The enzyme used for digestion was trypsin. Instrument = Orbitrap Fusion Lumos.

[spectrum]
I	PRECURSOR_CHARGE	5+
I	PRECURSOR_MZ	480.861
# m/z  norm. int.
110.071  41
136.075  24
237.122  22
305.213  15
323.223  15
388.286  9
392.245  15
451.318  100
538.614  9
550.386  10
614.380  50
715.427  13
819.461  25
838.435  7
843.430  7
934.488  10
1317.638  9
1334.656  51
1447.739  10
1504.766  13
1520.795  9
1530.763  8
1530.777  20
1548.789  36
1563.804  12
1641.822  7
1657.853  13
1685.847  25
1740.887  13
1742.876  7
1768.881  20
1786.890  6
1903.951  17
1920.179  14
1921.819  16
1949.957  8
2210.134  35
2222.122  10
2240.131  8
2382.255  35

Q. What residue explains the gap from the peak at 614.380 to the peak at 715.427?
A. Observed 101.047, residue mass 101.048, matched to threonine (T).

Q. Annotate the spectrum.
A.
* 451.318 = y1 +K[+304.2071]
* 614.380 = y2 +Y
* 715.427 = y3 +T
* 392.245 = b1 +[+304.2071]-S
* 819.461 = b5
* 934.488 = b6 +D
* 1334.656 = b9 +RED
* 1447.739 = b10 +I
* 1548.789 = b11 +T
* 1685.847 = b12 +H
* 843.430 = b12^2+
* 1786.890 = b13 +T
* 1949.957 = b14 +Y
* 1563.804 = y10-H2O
* 1317.638 = b9-NH3
* 1530.777 = b11-H2O
* 1768.881 = b13-H2O
* 1520.795 = a11
* 1657.853 = a12
* 110.071 = immonium H
* 136.075 = immonium Y
* 305.213 = intact tag

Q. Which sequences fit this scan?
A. [+304.2071]-SVGRDDREDITHTYK[+304.2071]
Estimated probability: 99%
Other possibilities: -

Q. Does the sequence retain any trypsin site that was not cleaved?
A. Yes: after R4 and R7 (2 in all).

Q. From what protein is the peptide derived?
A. Protein-glutamine gamma-glutamyltransferase 2 (Tgm2, P21981), residues 430 to 444.